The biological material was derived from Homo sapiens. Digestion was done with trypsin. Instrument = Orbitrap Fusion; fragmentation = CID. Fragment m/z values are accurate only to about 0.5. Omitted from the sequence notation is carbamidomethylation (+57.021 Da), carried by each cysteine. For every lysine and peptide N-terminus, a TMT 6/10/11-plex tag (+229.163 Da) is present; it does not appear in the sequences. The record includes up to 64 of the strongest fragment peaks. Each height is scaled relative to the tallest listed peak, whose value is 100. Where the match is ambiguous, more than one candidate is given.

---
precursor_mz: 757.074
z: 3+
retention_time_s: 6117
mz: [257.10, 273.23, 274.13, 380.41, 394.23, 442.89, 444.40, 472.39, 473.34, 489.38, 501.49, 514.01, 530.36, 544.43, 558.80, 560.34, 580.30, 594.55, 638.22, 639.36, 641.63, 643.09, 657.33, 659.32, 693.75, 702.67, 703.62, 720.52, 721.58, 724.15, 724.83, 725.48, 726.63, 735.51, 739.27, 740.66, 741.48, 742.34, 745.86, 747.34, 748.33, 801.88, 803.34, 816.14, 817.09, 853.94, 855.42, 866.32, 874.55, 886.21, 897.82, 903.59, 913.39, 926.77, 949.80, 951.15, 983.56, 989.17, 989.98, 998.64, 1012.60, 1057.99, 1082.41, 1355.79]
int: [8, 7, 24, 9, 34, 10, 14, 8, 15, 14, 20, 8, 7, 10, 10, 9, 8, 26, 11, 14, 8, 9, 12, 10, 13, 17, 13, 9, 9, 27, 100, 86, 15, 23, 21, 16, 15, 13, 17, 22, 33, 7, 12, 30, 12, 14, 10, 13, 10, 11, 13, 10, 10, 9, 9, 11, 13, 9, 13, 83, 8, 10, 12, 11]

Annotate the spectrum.
998.64 b14^2+
394.23 b3^2+
816.14 b11^2+
594.55 b7^2+
274.13 y2
702.67 b9^2+
639.36 y5
897.82 b12^2+
866.32 y7
657.33 y15^3+
1082.41 y9
638.22 b8^2+
558.80 b6^2+
257.10 y2-NH3
273.23 a1

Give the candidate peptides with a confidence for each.
1. AKEISEASENIYSDVR, 99%